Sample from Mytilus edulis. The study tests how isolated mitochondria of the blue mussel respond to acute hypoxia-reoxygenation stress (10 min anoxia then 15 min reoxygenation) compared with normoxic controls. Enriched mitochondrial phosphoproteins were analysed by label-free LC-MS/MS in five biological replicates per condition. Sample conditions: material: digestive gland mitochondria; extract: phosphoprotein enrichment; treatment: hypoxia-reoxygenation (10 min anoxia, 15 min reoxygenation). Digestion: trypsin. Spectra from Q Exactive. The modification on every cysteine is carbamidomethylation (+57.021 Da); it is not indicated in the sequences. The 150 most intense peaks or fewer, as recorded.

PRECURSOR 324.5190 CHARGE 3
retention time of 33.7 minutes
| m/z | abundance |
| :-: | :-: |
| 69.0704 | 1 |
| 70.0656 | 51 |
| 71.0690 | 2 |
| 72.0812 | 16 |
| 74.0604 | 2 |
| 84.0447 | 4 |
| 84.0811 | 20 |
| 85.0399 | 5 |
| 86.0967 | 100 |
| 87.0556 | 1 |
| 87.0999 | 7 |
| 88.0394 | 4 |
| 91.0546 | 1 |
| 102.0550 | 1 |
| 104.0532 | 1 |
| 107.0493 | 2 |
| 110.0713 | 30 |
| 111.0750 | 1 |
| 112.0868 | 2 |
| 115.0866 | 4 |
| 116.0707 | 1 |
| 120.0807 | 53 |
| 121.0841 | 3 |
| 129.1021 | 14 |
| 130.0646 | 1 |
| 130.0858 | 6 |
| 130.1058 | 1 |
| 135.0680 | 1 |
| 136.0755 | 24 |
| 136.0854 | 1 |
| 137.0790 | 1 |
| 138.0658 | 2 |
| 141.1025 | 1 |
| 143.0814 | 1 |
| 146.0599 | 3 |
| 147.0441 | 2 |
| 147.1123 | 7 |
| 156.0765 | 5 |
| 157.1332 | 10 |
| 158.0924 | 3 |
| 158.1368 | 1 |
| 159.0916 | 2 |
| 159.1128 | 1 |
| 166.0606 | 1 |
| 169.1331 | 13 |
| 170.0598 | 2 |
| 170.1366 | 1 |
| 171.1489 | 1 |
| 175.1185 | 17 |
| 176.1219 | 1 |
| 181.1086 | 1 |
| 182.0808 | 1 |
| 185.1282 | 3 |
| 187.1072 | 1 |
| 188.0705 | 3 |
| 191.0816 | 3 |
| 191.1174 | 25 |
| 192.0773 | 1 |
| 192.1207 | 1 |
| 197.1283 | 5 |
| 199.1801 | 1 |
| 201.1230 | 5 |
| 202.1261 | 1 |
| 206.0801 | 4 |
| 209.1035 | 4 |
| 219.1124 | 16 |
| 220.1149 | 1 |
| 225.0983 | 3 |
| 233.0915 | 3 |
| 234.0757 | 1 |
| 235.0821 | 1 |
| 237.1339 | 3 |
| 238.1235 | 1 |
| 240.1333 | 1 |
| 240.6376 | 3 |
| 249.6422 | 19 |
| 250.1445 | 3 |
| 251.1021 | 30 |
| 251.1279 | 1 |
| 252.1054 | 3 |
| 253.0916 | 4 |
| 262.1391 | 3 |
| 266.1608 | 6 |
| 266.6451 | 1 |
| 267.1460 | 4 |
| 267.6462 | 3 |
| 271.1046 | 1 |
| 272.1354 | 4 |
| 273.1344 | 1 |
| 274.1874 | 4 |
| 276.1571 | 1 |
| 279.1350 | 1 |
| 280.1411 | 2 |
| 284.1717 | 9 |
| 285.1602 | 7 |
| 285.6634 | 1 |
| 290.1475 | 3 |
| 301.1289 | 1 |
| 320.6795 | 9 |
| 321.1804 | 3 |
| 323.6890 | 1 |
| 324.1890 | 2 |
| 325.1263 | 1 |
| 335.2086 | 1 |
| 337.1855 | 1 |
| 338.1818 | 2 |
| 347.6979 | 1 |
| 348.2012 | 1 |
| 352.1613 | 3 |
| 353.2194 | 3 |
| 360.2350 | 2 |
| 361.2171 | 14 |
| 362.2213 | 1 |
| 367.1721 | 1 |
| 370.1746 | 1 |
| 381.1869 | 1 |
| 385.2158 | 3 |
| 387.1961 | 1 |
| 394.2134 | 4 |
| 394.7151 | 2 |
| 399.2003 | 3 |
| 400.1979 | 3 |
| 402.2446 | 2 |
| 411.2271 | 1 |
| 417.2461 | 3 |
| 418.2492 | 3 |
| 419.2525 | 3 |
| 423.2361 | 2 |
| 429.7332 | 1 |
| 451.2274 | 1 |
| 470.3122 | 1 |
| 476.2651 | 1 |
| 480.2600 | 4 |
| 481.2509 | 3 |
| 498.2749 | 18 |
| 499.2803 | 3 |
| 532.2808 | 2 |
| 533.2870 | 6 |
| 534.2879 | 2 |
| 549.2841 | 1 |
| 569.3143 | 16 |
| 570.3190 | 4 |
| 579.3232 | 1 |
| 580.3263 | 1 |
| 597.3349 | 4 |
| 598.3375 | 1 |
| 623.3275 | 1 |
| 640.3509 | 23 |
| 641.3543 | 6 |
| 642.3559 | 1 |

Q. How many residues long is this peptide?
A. A total of 9 residues.

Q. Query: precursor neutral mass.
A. 970.535 Da, from (m/z − 1.00728) × 3.

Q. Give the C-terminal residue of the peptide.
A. Residue: arginine (R).

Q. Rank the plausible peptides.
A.
  LAFAAHSVR (prob. 0.99)

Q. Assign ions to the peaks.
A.
72.0812  Imm-V
86.0967  Imm-L/I
87.0999  Imm-L/I isotope
110.0713  Imm-H
111.0750  Imm-H isotope
112.0868  Imm-R-NH3
115.0866  AA-CO internal
120.0807  Imm-F
121.0841  Imm-F isotope
143.0814  AA internal
157.1332  a2
158.0924  y1-NH3
158.1368  a2 isotope
159.1128  SV-CO internal
175.1185  y1
176.1219  y1 isotope
181.1086  AH-CO internal
185.1282  b2
187.1072  SV internal
191.1174  AF-CO internal
192.1207  AF-CO internal isotope
209.1035  AH internal
219.1124  AF internal
220.1149  AF internal isotope
225.0983  HS internal
240.6376  y4-H2O++
249.6422  y4++
250.1445  y4++ isotope
274.1874  y2
276.1571  y5-H2O++
280.1411  AAH internal
285.1602  y5++
285.6634  y5++ isotope
290.1475  AFA internal
320.6795  y6++
321.1804  y6++ isotope
361.2171  y3
362.2213  y3 isotope
367.1721  AAHS internal
394.2134  y7++
394.7151  y7++ isotope
429.7332  y8++
481.2509  y4-NH3
498.2749  y4
499.2803  y4 isotope
569.3143  y5
570.3190  y5 isotope
623.3275  y6-NH3
640.3509  y6
641.3543  y6 isotope
642.3559  y6 2nd isotope

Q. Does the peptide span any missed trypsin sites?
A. No missed cleavages.

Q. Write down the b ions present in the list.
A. b2.

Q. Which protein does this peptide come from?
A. Uncharacterized protein (MEDL_37402, A0A8S3SRC3), residues 5 to 13.